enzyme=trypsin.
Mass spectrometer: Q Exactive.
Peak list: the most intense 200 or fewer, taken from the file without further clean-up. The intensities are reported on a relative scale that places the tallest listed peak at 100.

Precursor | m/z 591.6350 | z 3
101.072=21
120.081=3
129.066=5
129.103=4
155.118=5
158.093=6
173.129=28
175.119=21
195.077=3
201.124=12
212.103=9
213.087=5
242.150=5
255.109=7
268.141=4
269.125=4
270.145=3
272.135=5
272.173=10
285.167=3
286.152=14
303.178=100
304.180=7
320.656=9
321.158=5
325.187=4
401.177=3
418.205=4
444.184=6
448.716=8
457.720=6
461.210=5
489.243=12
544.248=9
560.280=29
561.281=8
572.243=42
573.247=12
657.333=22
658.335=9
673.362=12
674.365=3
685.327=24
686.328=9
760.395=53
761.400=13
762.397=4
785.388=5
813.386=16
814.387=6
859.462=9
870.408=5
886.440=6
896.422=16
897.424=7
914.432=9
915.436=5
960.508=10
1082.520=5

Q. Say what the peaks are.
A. 101.072: immonium Q; 158.093: y1-NH3; 173.129: int TV-CO; 175.119: y1; 201.124: int TV; 242.150: int QL; 255.109: b2-NH3; 272.135: b2; 285.167: y2-H2O; 286.152: y2-NH3; 303.178: y2; 304.180: y2 isotope; 401.177: y3-NH3; 418.205: y3; 444.184: b4; 448.716: b8-H2O++; 457.720: b8++; 489.243: y4; 544.248: a5; 560.280: y5; 561.281: y5 isotope; 572.243: b5; 573.247: b5 isotope; 657.333: a6; 658.335: a6 isotope; 673.362: y6; 674.365: y6 isotope; 685.327: b6; 686.328: b6 isotope; 760.395: y7; 761.400: y7 isotope; 762.397: y7 2nd isotope; 785.388: a7; 813.386: b7; 814.387: b7 isotope; 859.462: y8; 886.440: a8; 896.422: b8-H2O; 897.424: b8-H2O isotope; 914.432: b8; 915.436: b8 isotope; 960.508: y9; 1082.520: b10-H2O

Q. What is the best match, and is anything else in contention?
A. DRDGQLQTVSLAADQR 99%

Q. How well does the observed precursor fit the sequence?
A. The error is +1.1 ppm relative to the theoretical m/z of 591.6344.